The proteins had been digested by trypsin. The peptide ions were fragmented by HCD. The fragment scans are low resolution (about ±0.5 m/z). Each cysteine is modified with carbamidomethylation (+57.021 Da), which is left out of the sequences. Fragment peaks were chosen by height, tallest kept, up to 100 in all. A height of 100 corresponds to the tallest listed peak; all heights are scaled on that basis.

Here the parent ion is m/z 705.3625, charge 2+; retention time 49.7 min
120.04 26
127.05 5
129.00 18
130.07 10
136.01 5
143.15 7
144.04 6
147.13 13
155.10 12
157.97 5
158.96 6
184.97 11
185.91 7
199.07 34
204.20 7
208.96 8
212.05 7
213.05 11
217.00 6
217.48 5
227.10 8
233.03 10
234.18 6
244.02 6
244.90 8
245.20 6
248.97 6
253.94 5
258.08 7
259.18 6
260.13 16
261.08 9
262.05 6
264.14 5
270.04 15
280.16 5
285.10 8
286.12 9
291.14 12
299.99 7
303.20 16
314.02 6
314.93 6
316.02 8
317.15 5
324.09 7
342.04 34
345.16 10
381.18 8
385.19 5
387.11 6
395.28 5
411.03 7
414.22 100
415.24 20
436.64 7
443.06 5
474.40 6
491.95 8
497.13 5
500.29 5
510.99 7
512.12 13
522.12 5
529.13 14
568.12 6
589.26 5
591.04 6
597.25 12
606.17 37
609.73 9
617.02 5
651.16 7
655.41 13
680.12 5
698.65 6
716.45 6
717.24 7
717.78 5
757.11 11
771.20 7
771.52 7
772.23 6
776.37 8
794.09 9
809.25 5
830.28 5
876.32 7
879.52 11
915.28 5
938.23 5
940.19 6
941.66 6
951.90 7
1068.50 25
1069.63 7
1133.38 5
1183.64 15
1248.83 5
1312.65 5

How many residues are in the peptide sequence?
Its length is 13 residues.

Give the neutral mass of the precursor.
It is 1408.710 Da, since (m/z − 1.00728) × 2 gives that value.

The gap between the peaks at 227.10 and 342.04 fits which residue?
Taking the difference yields 114.94, in agreement with aspartate (D), residue mass 115.03.

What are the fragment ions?
147.13: y1 +K, 260.13: y2 +I, 317.15: y3 +G, 414.22: y4 +P, 529.13: y5 +D, 1068.50: y10, 1183.64: y11 +D, 1312.65: y12 +E, 227.10: b2 +PE, 342.04: b3 +D, 129.00: y1-H2O, 512.12: y5-NH3, 208.96: b2-H2O, 324.09: b3-H2O, 199.07: a2, 314.02: a3, 411.03: a4, 415.24: y4 M+1, 1069.63: y10 M+1

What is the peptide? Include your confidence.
{"PEDPSILEDPGIK": "99%"}

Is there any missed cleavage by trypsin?
None were missed.